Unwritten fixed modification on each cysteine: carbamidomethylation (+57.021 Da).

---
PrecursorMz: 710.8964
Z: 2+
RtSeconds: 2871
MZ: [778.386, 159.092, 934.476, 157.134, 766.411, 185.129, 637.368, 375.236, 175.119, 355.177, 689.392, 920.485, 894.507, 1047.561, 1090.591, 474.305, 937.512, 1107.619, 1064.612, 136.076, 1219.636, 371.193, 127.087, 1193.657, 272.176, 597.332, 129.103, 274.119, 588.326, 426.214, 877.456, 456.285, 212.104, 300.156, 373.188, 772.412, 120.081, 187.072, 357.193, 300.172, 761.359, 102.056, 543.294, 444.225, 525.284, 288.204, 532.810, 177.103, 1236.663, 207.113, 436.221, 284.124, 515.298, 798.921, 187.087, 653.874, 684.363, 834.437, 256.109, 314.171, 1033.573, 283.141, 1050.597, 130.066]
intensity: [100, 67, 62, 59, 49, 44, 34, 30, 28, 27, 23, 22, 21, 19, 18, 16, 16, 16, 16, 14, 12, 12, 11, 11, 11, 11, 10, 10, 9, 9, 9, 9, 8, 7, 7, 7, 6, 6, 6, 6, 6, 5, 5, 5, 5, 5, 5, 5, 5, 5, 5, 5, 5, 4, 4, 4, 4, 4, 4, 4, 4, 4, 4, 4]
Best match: ALEGLK[Carbamyl]EYVSIR (0.90)
Mass error: +4.3 ppm
Bonds covered: 10 of 11
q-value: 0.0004
Source protein: Putative Periplasmic chaperone Skp (NITINOP_2831, A0A0S4KZB8)
Residues: 52-63
Measured neutral mass: 1419.778 Da
Order not fixed by the main ion series: A1-L2
Peaks accounted for:
immonium E 102.056
immonium Y 136.076
a2 157.134
y1 175.119
b2 185.129
int. EG 187.072
y2 288.204
int. LEG 300.156
b3 314.171
b4 371.193
y3 375.236
y4 474.305
y5 637.368
y6 766.411
y7-NH3 920.485
y7 937.512
y8-NH3 1033.573
y8 1050.597
y9-NH3 1090.591
y9 1107.619
y10-NH3 1219.636
y10 1236.663

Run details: Sample from Candidatus Nitrospira inopinata. Protein cleavage by trypsin. Fragmentation: HCD; instrument: Q Exactive HF.